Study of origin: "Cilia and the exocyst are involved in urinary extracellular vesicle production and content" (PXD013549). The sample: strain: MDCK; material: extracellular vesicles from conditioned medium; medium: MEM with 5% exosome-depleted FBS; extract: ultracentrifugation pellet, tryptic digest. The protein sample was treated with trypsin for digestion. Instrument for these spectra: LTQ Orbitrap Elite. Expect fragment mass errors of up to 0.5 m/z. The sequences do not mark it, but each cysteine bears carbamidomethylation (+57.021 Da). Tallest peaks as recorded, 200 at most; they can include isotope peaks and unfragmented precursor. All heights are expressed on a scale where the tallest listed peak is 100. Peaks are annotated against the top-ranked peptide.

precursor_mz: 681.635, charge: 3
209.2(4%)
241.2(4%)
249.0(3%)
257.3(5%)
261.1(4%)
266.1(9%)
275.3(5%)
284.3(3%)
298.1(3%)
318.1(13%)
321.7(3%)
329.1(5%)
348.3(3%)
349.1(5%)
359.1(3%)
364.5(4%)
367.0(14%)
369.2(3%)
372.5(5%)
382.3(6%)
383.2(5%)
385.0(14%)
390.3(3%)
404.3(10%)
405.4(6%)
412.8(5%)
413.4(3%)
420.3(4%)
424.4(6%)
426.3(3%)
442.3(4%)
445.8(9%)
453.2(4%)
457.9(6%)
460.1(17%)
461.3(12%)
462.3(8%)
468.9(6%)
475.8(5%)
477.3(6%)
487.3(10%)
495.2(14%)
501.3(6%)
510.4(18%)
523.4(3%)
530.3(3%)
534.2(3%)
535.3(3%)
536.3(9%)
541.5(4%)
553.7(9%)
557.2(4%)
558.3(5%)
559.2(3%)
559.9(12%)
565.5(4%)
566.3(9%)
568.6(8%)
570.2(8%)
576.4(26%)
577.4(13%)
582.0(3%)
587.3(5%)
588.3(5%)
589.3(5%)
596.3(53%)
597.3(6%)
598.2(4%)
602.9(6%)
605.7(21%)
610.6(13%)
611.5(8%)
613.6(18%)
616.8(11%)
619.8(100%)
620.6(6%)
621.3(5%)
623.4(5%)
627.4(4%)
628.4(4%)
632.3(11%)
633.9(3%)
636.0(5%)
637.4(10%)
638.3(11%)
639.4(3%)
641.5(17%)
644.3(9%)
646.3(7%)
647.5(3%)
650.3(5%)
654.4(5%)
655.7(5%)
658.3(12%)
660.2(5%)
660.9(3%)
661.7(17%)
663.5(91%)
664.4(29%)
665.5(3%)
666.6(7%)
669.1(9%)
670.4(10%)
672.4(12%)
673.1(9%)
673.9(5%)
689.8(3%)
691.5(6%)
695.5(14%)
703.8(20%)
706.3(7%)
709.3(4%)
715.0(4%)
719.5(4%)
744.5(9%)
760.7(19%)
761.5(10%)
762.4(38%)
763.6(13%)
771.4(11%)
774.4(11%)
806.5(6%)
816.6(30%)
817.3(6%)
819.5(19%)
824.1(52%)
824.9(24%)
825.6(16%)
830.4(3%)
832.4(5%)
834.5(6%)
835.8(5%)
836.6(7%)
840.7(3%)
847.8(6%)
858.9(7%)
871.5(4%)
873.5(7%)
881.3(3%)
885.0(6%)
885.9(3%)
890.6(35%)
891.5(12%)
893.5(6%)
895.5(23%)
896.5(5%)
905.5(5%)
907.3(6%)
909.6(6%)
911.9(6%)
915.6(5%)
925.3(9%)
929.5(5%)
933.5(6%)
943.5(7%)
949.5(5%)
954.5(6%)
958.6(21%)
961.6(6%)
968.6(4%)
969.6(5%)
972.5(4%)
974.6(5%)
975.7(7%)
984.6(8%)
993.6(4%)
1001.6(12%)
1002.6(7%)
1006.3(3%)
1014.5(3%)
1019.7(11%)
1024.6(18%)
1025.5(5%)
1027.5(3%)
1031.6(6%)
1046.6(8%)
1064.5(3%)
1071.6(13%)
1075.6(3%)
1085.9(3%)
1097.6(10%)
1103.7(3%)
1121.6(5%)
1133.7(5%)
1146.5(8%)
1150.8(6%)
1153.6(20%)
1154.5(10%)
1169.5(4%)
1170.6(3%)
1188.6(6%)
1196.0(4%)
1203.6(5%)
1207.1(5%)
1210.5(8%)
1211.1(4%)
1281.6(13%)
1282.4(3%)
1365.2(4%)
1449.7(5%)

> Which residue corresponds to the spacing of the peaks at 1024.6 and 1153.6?
The two peaks differ by 129.0; this matches glutamate (E), residue mass 129.0.

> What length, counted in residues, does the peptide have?
Residue count: 20.

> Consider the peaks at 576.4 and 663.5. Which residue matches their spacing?
The gap amounts to 87.1; the matching residue is serine (S) at residue mass 87.0.

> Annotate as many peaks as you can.
275.3 → y2+ +KK
404.3 → y3+ +E
576.4 → y5+ +DG
663.5 → y6+ +S
762.4 → y7+ +V
890.6 → y9+ +GA
1019.7 → y10+ +E
510.4 → y10++
610.6 → y12++ +AE
703.8 → y14++ +GE
824.9 → y16++ +QD
596.3 → y17+++ +H
619.8 → y18+++ +A
658.3 → y19+++ +D
523.4 → b5+
638.3 → b6+ +D
895.5 → b9+ +GEA
1024.6 → b10+ +E
1153.6 → b11+ +E
1210.5 → b12+ +G
605.7 → b12++
1281.6 → b13+ +A
641.5 → b13++
744.5 → y7-H2O+
1001.6 → y10-H2O+
639.4 → b6+ iso1
664.4 → y6+ iso1
763.6 → y7+ iso1
891.5 → y9+ iso1
896.5 → b9+ iso1
1025.5 → b10+ iso1
1154.5 → b11+ iso1

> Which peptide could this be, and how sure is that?
ADAHQDGEAEEGAVSDGEKK
Reliability: 99%

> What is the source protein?
A kinase-anchoring proteins AKAP-5 and AKAP-12 calmodulin (CaM)-binding domain-containing protein (A0A8C0MW20), residues 555 to 574; the same sequence is also encoded elsewhere (other genes: 4).

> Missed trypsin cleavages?
Yes, 1; the enzyme did not cut after K19.

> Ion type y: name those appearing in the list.
y2, y3, y5, y6, y7, y9, y10, y12, y14, y16, y17, y18 and y19.